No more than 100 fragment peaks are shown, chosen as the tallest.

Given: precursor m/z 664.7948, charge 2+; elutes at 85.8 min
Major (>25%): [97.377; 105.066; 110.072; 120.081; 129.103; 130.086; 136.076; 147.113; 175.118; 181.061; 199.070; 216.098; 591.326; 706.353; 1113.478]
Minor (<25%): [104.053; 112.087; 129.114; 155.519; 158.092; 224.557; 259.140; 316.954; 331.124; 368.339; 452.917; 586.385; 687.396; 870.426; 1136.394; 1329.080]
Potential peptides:
#1 SQDEYDAMITR (99%)
Calculated mass: 1327.5714 Da | Explained intensity: 45% | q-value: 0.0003 | Protein's organism: Chlamydomonas reinhardtii | Residues whose order the peaks leave open: S1-Q2, E4-Y5, A7-T10
Annotation:
imm M 104.053
imm R-17 112.087
imm R 129.114
imm Y 136.076
y1-17 158.092
y1 175.118
b2-17 199.070
b2 216.098
y2-17 259.140
b3 331.124
y5 591.326
y6 706.353
y9 1113.478

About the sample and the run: Species: Chlamydomonas reinhardtii. Sample conditions: strain: M32; genotype: wild type; material: isolated cilia. Cleaved with trypsin. Precursors were fragmented using HCD; instrument: Q Exactive HF.